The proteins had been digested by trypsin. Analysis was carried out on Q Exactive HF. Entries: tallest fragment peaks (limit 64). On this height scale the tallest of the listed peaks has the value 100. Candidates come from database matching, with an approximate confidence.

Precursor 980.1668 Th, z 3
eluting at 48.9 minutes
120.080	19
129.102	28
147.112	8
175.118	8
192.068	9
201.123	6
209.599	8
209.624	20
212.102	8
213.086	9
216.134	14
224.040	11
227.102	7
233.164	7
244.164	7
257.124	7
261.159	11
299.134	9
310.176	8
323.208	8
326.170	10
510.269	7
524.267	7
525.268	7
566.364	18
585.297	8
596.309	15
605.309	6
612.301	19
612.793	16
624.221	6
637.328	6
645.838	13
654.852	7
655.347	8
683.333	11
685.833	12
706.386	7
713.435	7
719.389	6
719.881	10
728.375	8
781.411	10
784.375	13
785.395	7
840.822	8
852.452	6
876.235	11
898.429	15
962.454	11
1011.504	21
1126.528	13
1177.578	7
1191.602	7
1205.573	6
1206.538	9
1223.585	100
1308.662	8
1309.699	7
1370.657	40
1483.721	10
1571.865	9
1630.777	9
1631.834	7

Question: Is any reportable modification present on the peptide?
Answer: Nope.

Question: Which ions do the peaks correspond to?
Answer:
imm. F 120.080
y1-H2O 129.102
y1 147.112
internal TV 201.123
internal PN 212.102
internal PD 213.086
b2 216.134
internal FI-CO 233.164
internal AGQ 257.124
internal FI 261.159
internal PNS 299.134
y2 310.176
internal PDL 326.170
b11-H2O++ 510.269
b6 585.297
b13-H2O++ 596.309
b13++ 605.309
y11++ 612.301
b14-H2O++ 645.838
b14++ 654.852
y6 683.333
y12++ 685.833
b15-H2O++ 719.389
b15-NH3++ 719.881
b15++ 728.375
b8 781.411
y7 784.375
b9 852.452
y8 898.429
y9 1011.504
y10 1126.528
b13-H2O 1191.602
y11-H2O 1205.573
y11 1223.585
y12 1370.657
y13 1483.721

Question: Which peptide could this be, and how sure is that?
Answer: SKAPNSPVAGQATVFIFPDLNTGNTTYK (near certain, 99%)

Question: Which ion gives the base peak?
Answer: m/z 1223.585 represents y11, namely the last 11 residues (PDLNTGNTTYK), charge 1+.